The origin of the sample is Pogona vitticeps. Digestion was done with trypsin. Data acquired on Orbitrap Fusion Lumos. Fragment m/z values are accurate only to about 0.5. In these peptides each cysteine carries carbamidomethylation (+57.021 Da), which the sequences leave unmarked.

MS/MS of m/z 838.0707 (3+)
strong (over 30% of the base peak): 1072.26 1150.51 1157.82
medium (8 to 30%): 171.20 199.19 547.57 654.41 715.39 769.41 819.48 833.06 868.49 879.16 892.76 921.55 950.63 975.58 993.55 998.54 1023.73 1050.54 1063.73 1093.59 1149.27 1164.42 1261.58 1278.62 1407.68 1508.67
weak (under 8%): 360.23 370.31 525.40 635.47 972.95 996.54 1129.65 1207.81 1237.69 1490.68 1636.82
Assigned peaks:
525.40: y4
654.41: y5
769.41: y6
868.49: y7
996.54: y8
1093.59: y9
547.57: y9^2+
1150.51: y10
1278.62: y11
1407.68: y12
1508.67: y13
1636.82: y14
892.76: y15^2+
1023.73: y17^2+
1072.26: y18^2+
715.39: y18^3+
1157.82: y20^2+
199.19: b2
370.31: b4
1261.58: y11-NH3
1490.68: y13-H2O
171.20: a2
Match: VVGNPFDFKTEQGPQVDESQYK
Estimated confidence: 0.99
Other candidates: none in contention
Modified residues: none
Chemical formula: C112H166N28O38
Theoretical neutral mass: 2511.1918 Da
Mass error: -0.6 ppm
Bonds covered: 15 of 21
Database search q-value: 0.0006
Protein match: Aldehyde dehydrogenase, mitochondrial (ALDH2, A0ABM5F359)
Residues: 351-372
Taxon: Pogona vitticeps
Precursor neutral mass: 2511.190 Da
Residues whose order the peaks leave open: G3-N4, F6-D7, S19-K22